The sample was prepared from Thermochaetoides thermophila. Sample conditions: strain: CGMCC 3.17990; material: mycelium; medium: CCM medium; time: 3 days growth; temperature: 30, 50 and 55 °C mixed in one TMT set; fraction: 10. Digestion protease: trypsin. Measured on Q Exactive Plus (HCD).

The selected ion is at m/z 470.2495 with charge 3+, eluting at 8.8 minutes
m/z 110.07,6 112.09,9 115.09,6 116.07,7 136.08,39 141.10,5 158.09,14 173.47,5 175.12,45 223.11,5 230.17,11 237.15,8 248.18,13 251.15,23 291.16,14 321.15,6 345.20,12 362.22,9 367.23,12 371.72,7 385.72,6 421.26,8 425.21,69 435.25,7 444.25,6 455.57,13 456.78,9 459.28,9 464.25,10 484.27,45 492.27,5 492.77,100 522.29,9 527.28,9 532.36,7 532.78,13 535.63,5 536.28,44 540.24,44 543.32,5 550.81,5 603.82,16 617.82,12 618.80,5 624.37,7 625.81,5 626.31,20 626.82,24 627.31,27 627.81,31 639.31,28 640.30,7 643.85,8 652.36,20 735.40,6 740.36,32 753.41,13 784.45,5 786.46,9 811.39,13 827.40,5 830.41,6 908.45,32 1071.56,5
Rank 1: [TMT6plex]-DRPATVDSYR (high)
Mods: a TMT 6/10/11-plex tag on the N-terminus; Calculated monoisotopic mass: 1407.7309 Da; Mass error: -3.0 ppm; Explained intensity: 66%; Bond coverage: 9 of 9; Protein's organism: Chaetomium thermophilum
Annotated peaks:
m/z 110.07,6[?] 112.09,9[Imm-R-NH3] 115.09,6[?] 116.07,7[?] 136.08,39[Imm-Y] 141.10,5[?] 158.09,14[y1-NH3] 173.47,5[?] 175.12,45[y1] 223.11,5[?] 230.17,11[intact tag] 237.15,8[?] 248.18,13[?] 251.15,23[b2^2] 291.16,14[b3-NH3^2] 321.15,6[y2-NH3] 345.20,12[b1] 362.22,9[?] 367.23,12[?] 371.72,7[?] 385.72,6[b5^2] 421.26,8[?] 425.21,69[y3] 435.25,7[b6^2] 444.25,6[?] 455.57,13[?] 456.78,9[?] 459.28,9[?] 464.25,10[precursor-H2O^3] 484.27,45[b2-NH3] 492.27,5[?] 492.77,100[b7^2] 522.29,9[?] 527.28,9[b8-H2O^2] 532.36,7[?] 532.78,13[y9^2] 535.63,5[?] 536.28,44[b8^2] 540.24,44[y4] 543.32,5[?] 550.81,5[?] 603.82,16[?] 617.82,12[b9^2] 618.80,5[?] 624.37,7[?] 625.81,5[?] 626.31,20[?] 626.82,24[?] 627.31,27[?] 627.81,31[?] 639.31,28[y5] 640.30,7[?] 643.85,8[?] 652.36,20[b4-NH3] 735.40,6[?] 740.36,32[y6] 753.41,13[b5-NH3] 784.45,5[?] 786.46,9[?] 811.39,13[y7] 827.40,5[?] 830.41,6[?] 908.45,32[y8] 1071.56,5[b8]